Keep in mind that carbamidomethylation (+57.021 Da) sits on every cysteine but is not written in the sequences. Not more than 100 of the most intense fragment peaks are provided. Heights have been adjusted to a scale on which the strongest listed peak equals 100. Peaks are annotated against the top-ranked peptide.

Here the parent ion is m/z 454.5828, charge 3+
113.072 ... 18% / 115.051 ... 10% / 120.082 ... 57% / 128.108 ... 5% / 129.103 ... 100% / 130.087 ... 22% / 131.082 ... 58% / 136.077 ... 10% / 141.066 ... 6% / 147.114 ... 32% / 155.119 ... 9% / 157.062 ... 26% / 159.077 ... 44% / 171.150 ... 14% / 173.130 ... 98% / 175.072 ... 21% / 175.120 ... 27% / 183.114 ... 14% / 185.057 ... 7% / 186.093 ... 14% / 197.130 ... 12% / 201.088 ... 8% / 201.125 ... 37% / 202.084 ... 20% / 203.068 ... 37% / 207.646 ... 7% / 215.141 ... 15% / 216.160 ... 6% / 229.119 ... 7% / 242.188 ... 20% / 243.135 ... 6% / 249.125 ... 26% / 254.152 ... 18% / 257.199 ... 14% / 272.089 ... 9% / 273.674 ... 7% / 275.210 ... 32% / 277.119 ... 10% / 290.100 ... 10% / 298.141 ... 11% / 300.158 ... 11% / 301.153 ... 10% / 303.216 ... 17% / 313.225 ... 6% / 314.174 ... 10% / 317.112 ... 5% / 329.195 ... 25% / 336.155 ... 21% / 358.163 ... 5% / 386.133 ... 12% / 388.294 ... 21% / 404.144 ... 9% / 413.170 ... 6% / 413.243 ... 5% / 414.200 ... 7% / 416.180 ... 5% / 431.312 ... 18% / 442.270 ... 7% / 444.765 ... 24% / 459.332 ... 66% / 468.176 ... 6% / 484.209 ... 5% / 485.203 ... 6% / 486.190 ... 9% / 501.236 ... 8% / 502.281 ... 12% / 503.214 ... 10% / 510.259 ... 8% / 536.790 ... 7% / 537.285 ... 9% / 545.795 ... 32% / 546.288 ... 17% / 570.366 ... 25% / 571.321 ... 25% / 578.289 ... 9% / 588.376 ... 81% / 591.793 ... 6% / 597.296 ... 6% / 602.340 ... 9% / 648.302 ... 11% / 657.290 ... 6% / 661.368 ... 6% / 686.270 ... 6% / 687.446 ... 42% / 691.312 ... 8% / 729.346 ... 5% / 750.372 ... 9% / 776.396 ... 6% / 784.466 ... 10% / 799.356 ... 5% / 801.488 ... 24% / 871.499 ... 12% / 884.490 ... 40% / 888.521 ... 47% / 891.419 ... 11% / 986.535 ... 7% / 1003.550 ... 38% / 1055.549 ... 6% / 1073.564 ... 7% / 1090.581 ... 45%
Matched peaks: y1-H2O = 129.103, y1-NH3 = 130.087, a2 = 131.082, b2-H2O = 141.066, y1 = 147.114, b2 = 159.077, int. SL-CO = 173.130, int. SD-CO = 175.072, int. SL-H2O = 183.114, int. SD-H2O = 185.057, int. EA = 201.088, int. SL = 201.125, int. SN = 202.084, int. SD = 203.068, int. VE = 229.119, int. LK = 242.188, b3-H2O = 254.152, y2-H2O = 257.199, int. SDS-H2O = 272.089, y2 = 275.210, int. SDS = 290.100, int. VEA = 300.158, int. SNV = 301.153, int. ALK = 313.225, int. EAL = 314.174, int. DSN = 317.112, y3 = 388.294, int. SDSN = 404.144, int. VEAL = 413.243, int. NVEA = 414.200, int. DSNV = 416.180, int. EALK = 442.270, y8^2+ = 444.765, y4 = 459.332, y9^2+ = 502.281, y10-H2O^2+ = 536.790, y10-NH3^2+ = 537.285, y10^2+ = 545.795, y5-H2O = 570.366, y5 = 588.376, y11^2+ = 602.340, b7-H2O = 657.290, y6 = 687.446, y7-NH3 = 784.466, y7 = 801.488, y8-NH3 = 871.499, y8 = 888.521, y9 = 1003.550, y10-NH3 = 1073.564, y10 = 1090.581
Best match: ASLSDSNVEALKK
Posterior probability: 99%
PTMs: none; Formula: C57H100N16O22; Bond coverage: 11 of 12; Protein: Acetyl-coenzyme A thioesterase (ACOT12, Q8WYK0); Position in protein: 349-361; Order not shown by the fragments: A1-S2

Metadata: The biological material was derived from Homo sapiens. Fragment ions were generated by HCD.